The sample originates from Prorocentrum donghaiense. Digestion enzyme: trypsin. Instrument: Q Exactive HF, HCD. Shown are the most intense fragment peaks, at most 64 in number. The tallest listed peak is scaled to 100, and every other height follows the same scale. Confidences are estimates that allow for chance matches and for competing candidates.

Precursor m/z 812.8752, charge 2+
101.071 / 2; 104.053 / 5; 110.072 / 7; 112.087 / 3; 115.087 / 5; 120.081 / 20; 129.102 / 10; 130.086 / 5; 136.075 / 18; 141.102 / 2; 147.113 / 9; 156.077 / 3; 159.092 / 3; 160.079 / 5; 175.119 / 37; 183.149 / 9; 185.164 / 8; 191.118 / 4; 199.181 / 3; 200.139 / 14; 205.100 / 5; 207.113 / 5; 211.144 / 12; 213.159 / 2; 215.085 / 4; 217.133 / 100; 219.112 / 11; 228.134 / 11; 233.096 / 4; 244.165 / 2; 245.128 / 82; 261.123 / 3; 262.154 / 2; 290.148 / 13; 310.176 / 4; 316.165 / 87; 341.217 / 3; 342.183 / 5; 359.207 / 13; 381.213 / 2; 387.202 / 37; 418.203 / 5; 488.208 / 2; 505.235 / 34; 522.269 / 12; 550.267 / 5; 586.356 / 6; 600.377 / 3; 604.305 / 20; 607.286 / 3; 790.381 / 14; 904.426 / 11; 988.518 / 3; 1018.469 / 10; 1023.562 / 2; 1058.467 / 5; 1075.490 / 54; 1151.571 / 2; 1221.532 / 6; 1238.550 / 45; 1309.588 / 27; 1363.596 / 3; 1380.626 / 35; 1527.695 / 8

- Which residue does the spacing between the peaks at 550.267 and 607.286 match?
  Peak-to-peak difference 57.019; matches glycine (G), residue mass 57.021.

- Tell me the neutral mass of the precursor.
  A neutral mass of 1623.736 Da follows from (m/z − 1.00728) × 2.

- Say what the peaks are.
  175.119 y1 +R, 290.148 y2 +D, 418.203 y3 +Q, 505.235 y4 +S, 604.305 y5 +V, 790.381 y6 +W, 904.426 y7 +N, 1018.469 y8 +N, 1075.490 y9 +G, 1238.550 y10 +Y, 1309.588 y11 +A, 1380.626 y12 +A, 1527.695 y13 +F, 245.128 b2 +PF, 316.165 b3 +A, 387.202 b4 +A, 550.267 b5 +Y, 607.286 b6 +G, 488.208 y4-NH3, 1058.467 y9-NH3, 1221.532 y10-NH3, 1363.596 y12-NH3, 217.133 a2, 359.207 a4, 522.269 a5, 191.118 int. FA-CO, 219.112 int. FA, 101.071 imm(Q), 112.087 imm(R-NH3), 120.081 imm(F), 136.075 imm(Y), 159.092 imm(W)

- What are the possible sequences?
  PFAAYGNNWVSQDR [99%]